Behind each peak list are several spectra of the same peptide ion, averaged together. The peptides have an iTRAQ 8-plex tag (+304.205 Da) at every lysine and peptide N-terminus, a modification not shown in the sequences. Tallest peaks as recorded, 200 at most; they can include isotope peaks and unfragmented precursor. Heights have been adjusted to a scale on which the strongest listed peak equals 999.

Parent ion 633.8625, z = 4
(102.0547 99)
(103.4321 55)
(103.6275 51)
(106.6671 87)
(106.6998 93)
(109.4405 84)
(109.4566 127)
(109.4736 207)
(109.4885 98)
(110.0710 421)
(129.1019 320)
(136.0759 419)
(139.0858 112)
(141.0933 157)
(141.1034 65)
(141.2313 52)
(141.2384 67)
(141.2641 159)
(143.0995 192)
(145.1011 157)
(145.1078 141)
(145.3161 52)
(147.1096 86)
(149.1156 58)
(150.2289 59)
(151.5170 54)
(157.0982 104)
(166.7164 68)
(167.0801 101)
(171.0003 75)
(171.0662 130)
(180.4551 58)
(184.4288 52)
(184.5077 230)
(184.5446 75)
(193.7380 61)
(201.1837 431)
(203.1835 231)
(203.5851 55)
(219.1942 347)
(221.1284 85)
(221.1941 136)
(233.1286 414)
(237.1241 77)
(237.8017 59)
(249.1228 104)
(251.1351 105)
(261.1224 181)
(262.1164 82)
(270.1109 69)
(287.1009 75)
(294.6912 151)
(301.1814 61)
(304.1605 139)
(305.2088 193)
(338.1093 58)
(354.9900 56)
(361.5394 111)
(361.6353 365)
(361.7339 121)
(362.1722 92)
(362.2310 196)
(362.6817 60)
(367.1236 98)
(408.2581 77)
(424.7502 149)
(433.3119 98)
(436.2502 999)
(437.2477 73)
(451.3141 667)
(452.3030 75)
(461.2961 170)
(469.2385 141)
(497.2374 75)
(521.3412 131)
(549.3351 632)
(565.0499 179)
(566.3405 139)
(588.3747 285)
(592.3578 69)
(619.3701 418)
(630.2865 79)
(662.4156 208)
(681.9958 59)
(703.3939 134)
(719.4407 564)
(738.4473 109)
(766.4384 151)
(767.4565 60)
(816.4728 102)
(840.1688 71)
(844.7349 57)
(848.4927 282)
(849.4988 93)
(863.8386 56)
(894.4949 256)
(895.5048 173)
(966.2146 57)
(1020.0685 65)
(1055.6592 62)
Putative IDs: {"GVTGFQILPN(+0.98)GN(+0.98)IVLHDK": "highly likely"}
Elemental formula: C101[13C]14H186N28[15N]2O33
Intensity explained: 21%
Backbone bonds with an ion: 9 of 17
Species: Arabidopsis thaliana
Peak identities: y1 at 451.3141, y2 at 566.3405, y3 at 703.3939, y4 at 816.4728, b1 at 362.2310, b2 at 461.2961, b4 at 619.3701, b5 at 766.4384, b6 at 894.4949, a2 at 433.3119, a5 at 738.4473, internal PN(+0.98)G at 270.1109, H immonium at 110.0710, intact tag at 305.2088, b6 M+1 at 895.5048

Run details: Origin (species): Arabidopsis thaliana. The peptide ions were fragmented by HCD.